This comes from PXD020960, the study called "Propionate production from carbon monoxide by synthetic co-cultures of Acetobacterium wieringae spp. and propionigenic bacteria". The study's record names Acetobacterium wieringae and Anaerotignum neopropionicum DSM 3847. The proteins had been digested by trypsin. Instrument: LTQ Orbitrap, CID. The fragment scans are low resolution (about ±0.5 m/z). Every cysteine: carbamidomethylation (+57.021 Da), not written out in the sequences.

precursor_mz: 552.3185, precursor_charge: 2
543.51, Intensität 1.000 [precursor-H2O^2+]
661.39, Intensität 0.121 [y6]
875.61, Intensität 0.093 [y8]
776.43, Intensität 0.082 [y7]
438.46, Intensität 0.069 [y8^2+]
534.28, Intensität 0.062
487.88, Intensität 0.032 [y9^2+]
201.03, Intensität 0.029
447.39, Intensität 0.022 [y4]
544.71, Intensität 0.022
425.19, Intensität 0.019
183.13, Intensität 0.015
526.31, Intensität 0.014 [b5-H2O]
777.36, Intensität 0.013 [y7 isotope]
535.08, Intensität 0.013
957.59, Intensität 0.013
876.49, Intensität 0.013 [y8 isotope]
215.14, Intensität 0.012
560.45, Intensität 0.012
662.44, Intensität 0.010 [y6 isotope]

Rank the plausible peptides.
EVVDTLTAKK (prob. 0.99)

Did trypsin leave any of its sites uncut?
1 missed, following K9.